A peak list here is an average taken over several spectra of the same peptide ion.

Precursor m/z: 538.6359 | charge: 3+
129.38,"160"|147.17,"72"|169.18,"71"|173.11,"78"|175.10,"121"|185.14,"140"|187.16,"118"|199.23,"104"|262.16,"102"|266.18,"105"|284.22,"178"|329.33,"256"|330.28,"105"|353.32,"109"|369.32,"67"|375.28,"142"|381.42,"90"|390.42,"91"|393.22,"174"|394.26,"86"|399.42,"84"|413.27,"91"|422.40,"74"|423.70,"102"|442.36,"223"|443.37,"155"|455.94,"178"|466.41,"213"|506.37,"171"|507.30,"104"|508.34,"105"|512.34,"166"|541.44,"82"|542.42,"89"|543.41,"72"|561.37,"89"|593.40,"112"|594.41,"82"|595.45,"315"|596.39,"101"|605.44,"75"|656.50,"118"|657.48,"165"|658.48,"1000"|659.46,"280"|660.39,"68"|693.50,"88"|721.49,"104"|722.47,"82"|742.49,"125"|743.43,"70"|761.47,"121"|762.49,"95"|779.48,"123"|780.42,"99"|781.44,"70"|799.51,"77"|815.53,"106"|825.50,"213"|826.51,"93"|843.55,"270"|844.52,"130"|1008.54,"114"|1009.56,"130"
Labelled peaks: 147.17 = y1; 262.16 = y2; 353.32 = b3; 375.28 = y3; 413.27 = b7-H2O++; 422.40 = b7++; 466.41 = b4; 561.37 = y5; 595.45 = b5; 596.39 = b5 isotope; 658.48 = y6; 659.46 = y6 isotope; 742.49 = b6; 743.43 = b6 isotope; 825.50 = b7-H2O; 826.51 = b7-H2O isotope; 843.55 = b7; 844.52 = b7 isotope
Potential peptides:
1) RPVIEM[Oxidation]TIPSVLDK 99%
Modified residues: oxidation on M6
Formula: C71H124N18O22S
Calculated monoisotopic mass: 1612.8858 Da
Cleavages seen: 10 of 13
Order not fixed by the main ion series: R1-V3, S10-V11

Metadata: Species sampled: Zea mays. Fragment ions were generated by HCD. MS2 resolution: low (0.5 m/z tolerance).